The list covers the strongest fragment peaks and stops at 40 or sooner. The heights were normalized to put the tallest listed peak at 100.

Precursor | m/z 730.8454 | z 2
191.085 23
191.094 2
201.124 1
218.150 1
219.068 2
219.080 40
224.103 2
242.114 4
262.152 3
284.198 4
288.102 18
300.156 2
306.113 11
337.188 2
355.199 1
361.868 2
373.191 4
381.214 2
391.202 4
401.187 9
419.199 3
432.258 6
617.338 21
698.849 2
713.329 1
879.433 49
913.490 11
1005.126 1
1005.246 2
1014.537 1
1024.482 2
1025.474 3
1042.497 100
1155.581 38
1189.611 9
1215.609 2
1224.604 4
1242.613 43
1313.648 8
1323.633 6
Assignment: M(+15.99)ASIYFDNAGISR
Match confidence: 99%
Other candidates: none
PTMs: oxidation on M1
Mass error: -0.2 ppm
Explained intensity: 87%
Bond coverage: 8 of 12
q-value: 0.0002
From protein: Nucleoporin NIC96 (NIC96, P34077)
Organism: Saccharomyces cerevisiae
Precursor neutral mass: 1459.676 Da
Assignments: 191.085 a2 | 201.124 internal-SI | 219.080 b2 | 242.114 b3-CH4SO | 262.152 y2 | 288.102 b3-H2O | 306.113 b3 | 355.199 b4-CH4SO | 391.202 a4 | 401.187 b4-H2O | 419.199 b4 | 432.258 y4 | 617.338 y6 | 698.849 p-CH4SO++ | 879.433 y8 | 1024.482 y9-H2O | 1025.474 y9-NH3 | 1042.497 y9 | 1155.581 y10 | 1224.604 y11-H2O | 1242.613 y11 | 1313.648 y12

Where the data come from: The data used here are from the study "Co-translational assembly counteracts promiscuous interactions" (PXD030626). In terms of species, the sample is from Saccharomyces cerevisiae. Experimental condition: material: affinity pull-down eluate. The digest was prepared with trypsin. MS/MS acquired on Orbitrap Fusion Lumos. Charge deconvolution was applied to those fragments whose charge was readable.